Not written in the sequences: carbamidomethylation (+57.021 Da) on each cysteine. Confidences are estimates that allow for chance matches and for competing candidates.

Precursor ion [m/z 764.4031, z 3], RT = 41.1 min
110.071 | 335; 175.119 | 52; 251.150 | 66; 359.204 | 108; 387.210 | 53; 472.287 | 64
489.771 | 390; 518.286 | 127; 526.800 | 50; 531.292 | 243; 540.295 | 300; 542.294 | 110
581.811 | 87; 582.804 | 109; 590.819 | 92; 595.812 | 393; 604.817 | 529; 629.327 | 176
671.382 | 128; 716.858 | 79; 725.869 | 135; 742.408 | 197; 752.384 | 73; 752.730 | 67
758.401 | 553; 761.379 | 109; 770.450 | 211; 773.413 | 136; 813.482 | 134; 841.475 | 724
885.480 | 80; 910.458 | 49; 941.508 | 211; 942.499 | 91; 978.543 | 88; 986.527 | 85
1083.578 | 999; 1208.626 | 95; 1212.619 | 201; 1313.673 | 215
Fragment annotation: 1083.578: y10; 841.475: b7; 758.401: prec-H2O(3+); 604.817: b10(2+); 595.812: b10-H2O(2+); 489.771: b8(2+); 110.071: immonium H; 540.295: b9(2+); 531.292: b9-H2O(2+); 1313.673: y12; 770.450: y7; 1212.619: y11; 742.408: b6; 629.327: b5; 725.869: y13(2+); 813.482: a7; 671.382: y6; 542.294: y10(2+); 761.379: b13(2+); 359.204: y3; 1208.626: b10; 978.543: b8; 986.527: y9; 885.480: y8; 716.858: y13-H2O(2+); 472.287: y4; 175.119: y1; 910.458: b16(2+)
Candidate peptides:
#1 RETIELVHTEPTDVAQLPSR | 99%
PTMs: none
Formula: C98H163N29O34
Mass error: -1.9 ppm
Intensity explained: 85%
Protein: Twinfilin-2 (TWF2, Q6IBS0)

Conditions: Species: Homo sapiens. The fragments were produced by HCD.